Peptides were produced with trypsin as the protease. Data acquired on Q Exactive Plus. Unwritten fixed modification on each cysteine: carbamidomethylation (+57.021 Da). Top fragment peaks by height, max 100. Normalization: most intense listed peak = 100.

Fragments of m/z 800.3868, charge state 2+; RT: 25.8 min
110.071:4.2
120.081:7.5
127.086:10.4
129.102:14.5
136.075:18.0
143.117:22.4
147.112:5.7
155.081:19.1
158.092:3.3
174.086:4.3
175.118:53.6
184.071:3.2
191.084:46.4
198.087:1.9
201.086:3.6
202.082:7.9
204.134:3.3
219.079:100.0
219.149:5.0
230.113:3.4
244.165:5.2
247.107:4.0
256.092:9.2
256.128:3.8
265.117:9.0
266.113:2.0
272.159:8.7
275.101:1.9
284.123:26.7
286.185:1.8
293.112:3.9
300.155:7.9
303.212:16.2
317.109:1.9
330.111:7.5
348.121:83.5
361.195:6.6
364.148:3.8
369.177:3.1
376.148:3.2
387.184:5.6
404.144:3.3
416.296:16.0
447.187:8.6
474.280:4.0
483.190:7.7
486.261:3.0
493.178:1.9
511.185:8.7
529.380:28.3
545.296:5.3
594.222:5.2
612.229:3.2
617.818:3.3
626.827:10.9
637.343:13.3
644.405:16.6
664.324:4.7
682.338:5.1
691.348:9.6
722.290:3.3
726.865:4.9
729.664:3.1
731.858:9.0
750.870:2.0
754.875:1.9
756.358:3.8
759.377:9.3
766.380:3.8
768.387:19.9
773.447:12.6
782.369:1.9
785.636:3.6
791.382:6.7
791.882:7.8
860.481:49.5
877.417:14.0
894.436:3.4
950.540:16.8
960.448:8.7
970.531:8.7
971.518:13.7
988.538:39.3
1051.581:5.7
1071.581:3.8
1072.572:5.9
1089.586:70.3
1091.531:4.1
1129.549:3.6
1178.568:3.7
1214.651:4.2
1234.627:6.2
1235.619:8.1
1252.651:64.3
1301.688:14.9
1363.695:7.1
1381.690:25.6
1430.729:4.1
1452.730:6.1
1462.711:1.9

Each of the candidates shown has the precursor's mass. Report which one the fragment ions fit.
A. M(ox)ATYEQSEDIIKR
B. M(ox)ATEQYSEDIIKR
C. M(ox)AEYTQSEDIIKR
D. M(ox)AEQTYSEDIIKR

Option C.

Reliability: very strong, 99%
Peak labels:
136.075,imm. Y
155.081,b2-CH4SO
158.092,y1-NH3
175.118,y1
191.084,a2
201.086,int(AE)
219.079,b2
230.113,int(TQ)
247.107,int(YT-H2O)
265.117,int(YT)
275.101,int(EY-H2O)
284.123,b3-CH4SO
286.185,y2-NH3
293.112,int(EY)
303.212,y2
330.111,b3-H2O
348.121,b3
364.148,int(AEY)
416.296,y3
447.187,b4-CH4SO
483.190,a4
486.261,y8-NH3²⁺
493.178,b4-H2O
511.185,b4
529.380,y4
545.296,y9²⁺
594.222,b5-H2O
612.229,b5
617.818,y10-H2O²⁺
626.827,y10²⁺
644.405,y5
682.338,y11-H2O²⁺
691.348,y11²⁺
726.865,y12²⁺
768.387,p-CH4SO²⁺
773.447,y6
791.382,p-H2O²⁺
791.882,p-H2O²⁺ 13C
860.481,y7
970.531,y8-H2O
971.518,y8-NH3
988.538,y8
1071.581,y9-H2O
1089.586,y9
1234.627,y10-H2O
1235.619,y10-NH3
1252.651,y10
1381.690,y11
1452.730,y12